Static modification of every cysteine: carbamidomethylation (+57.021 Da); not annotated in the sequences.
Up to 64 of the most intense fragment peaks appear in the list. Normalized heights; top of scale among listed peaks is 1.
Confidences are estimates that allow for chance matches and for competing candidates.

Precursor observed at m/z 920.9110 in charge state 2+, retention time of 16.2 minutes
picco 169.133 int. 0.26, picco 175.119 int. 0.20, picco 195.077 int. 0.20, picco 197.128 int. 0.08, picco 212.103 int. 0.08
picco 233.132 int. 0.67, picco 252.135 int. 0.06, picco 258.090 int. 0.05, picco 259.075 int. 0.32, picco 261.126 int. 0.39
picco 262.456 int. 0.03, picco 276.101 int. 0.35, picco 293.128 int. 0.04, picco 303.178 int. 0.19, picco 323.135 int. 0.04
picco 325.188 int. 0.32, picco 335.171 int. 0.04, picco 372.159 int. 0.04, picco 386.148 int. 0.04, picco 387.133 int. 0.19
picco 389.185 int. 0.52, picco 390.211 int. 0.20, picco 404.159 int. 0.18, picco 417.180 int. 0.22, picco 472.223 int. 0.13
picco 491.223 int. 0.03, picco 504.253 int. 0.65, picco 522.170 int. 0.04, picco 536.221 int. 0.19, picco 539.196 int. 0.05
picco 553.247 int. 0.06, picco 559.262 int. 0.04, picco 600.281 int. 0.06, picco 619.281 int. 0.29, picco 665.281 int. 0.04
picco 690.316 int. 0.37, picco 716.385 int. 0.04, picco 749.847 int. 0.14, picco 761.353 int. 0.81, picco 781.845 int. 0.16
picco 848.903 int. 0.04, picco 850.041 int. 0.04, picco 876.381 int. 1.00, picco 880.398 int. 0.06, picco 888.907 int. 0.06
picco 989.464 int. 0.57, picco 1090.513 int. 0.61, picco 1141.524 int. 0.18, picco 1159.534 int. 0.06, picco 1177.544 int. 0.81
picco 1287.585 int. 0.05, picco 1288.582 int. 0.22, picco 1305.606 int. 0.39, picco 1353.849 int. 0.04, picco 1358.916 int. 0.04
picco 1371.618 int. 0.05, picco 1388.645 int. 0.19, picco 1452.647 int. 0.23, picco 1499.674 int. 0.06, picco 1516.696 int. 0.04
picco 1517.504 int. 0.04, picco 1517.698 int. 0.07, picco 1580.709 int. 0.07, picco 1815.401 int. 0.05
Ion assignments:
y9: 876.381
y8: 761.353
y12: 1177.544
a2: 233.132
y5: 504.253
y11: 1090.513
y10: 989.464
b3: 389.185
b2: 261.126
y13: 1305.606
y7: 690.316
int QM[+15.9949]: 276.101
b3-64: 325.188
y6: 619.281
y14: 1452.647
y13-17: 1288.582
y4: 390.211
y1: 175.119
y3: 303.178
y14-64: 1388.645
b4: 536.221
int QM[+15.9949]Q: 404.159
y15-18^2: 781.845
b4-64: 472.223
b2-64: 197.128
y15: 1580.709
y15-64+i: 1517.698
b5-64: 600.281
prec-64^2: 888.907
y12-18: 1159.534
y13-18: 1287.585
y15-64: 1516.696
b3-17: 372.159
Candidate: M[+15.9949]IQM[+15.9949]QSTLDAADNSGAR [0.99]
Modifications: oxidation on M1 and oxidation on M4 | Calculated mass: 1839.8091 Da | Mass error: -0.9 ppm | Bond coverage: 14 of 16 | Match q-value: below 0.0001 | Source protein: Large ribosomal subunit protein uL14 (rplN, B6EPT5) | Location: 1-17 | Organism: Aliivibrio salmonicida

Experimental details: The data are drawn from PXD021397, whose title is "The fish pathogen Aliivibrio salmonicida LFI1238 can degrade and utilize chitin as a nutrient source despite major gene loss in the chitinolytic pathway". organism=Aliivibrio salmonicida LFI1238. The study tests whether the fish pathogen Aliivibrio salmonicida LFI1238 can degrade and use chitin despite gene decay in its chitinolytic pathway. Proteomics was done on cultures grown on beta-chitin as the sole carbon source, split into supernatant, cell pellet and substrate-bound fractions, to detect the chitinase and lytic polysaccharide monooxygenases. Recorded for this sample: strain: LFI1238; medium: minimal medium with 1% beta-chitin as sole carbon source; time: mid-exponential phase. Digestion enzyme: trypsin. Instrument: Q Exactive (fragmentation by HCD).